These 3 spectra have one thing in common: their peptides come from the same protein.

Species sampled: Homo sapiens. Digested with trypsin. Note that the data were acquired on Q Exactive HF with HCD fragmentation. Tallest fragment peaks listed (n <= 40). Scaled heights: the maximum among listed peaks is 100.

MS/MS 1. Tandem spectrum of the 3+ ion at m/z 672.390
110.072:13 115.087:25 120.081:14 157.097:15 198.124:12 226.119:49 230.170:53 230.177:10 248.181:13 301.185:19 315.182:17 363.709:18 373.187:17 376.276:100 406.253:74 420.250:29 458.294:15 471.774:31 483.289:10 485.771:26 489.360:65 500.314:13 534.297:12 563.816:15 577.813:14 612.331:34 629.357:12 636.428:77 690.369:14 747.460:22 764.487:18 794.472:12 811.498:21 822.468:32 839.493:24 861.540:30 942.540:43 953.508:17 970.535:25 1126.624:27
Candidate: (+229.16)-NREPLMPSPQFIK(+229.16) (0.99)
Peak annotations: y1 = 376.276, y3 = 636.428, y2 = 489.360, intact tag = 230.170, internal PQ = 226.119, a6 = 942.540, b3-NH3 = 612.331, b5-NH3 = 822.468, y5 = 861.540, b5^2+ = 420.250, b6^2+ = 485.771, b6 = 970.535, b5 = 839.493, y4-NH3 = 747.460, a5 = 811.498, y4 = 764.487, b4^2+ = 363.709, internal PQF = 373.187, b6-NH3 = 953.508, b3^2+ = 315.182, b8^2+ = 577.813, immonium F = 120.081, b10^2+ = 690.369, b2 = 500.314, b7^2+ = 534.297, internal PQ-CO = 198.124, b3 = 629.357, b2-NH3 = 483.289

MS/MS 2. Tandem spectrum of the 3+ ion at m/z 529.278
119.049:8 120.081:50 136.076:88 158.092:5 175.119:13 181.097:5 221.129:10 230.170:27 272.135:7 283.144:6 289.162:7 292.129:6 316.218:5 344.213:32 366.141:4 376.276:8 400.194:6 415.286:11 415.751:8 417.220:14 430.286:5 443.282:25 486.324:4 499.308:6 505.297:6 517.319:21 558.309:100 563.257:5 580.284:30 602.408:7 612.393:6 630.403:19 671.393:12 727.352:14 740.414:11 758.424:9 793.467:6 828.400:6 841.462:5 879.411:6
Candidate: (+229.16)-NVDLSTFYQNR (0.99)
Peak annotations: b3 = 558.309, immonium Y = 136.076, immonium F = 120.081, b1 = 344.213, y4 = 580.284, intact tag = 230.170, b2 = 443.282, y3 = 417.220, y5 = 727.352, y1 = 175.119, b4 = 671.393, a2 = 415.286, b5-H2O = 740.414, b5 = 758.424, y2-NH3 = 272.135, y2 = 289.162, y3-NH3 = 400.194, y6 = 828.400, internal YQ = 292.129, a1 = 316.218, y1-NH3 = 158.092, b6-H2O = 841.462, y4-NH3 = 563.257

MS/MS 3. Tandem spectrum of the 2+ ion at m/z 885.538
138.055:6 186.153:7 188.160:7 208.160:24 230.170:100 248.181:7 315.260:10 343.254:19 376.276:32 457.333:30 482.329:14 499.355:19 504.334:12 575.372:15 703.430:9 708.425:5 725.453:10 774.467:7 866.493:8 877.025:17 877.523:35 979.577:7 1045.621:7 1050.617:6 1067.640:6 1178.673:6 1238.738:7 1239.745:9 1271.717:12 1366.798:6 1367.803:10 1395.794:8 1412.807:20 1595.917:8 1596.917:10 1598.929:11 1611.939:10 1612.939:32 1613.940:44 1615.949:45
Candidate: (+229.16)-LRPESALAQAQK(+229.16) (0.99)
Peak annotations: intact tag = 230.170, y1 = 376.276, b1 = 343.254, b2 = 499.355, precursor-NH3^2+ = 877.025, y3 = 575.372, b2-NH3 = 482.329, y10 = 1271.717, y2 = 504.334, b4 = 725.453, a1 = 315.260, y4 = 703.430, b6-NH3 = 866.493, b7-NH3 = 979.577, y8 = 1045.621, y5 = 774.467, b8-NH3 = 1050.617, b9-NH3 = 1178.673, b8 = 1067.640, b4-NH3 = 708.425

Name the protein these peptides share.
Mitochondrial import receptor subunit TOM70 (TOMM70, O94826).

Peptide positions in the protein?
NVDLSTFYQNR (149-159), NREPLMPSPQFIK (246-258), LRPESALAQAQK (430-441).

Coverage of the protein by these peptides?
They cover 6% of the protein, 36 of its 608 residues.